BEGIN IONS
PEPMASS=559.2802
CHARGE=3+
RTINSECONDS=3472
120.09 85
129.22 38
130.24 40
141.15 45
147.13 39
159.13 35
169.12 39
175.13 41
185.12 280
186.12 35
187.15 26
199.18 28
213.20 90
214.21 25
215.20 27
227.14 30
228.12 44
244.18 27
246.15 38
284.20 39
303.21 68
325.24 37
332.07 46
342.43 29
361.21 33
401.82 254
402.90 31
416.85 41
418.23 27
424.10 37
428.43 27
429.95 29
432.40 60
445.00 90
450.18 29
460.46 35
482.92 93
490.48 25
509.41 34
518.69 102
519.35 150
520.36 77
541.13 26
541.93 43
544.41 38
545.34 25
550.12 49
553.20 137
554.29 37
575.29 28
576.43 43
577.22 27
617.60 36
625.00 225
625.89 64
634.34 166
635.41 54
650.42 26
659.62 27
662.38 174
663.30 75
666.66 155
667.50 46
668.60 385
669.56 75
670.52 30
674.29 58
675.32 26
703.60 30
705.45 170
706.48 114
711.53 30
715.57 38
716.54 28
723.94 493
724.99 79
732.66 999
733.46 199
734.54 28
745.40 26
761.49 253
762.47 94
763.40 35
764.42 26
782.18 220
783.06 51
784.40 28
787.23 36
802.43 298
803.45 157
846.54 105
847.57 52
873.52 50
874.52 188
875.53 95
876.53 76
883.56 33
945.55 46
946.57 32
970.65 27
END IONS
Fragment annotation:
175.13  y1 +R
303.21  y3 +AG
519.35  y5 +SE
634.34  y6 +D
705.45  y7 +A
802.43  y8 +P
401.82  y8^2
625.00  y12^2
668.60  y13^2 +S
732.66  y14^2 +Q
782.18  y15^2 +V
213.20  b2 +IV
662.38  b6
761.49  b7 +V
874.52  b8 +I
635.41  y6 M+1
663.30  b6 M+1
762.47  b7 M+1
803.45  y8 M+1
875.53  b8 M+1
Rank 1: IVQSPDVIPADSEAGR and a sodium ion in place of a proton (+21.982 Da), position not fixed by the fragments
Reliability: highly likely
Measured neutral mass: 1674.819 Da

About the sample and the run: Cleaved with trypsin. How were the spectra acquired? On Orbitrap Fusion, using HCD. Fragment tolerance: 0.5 m/z.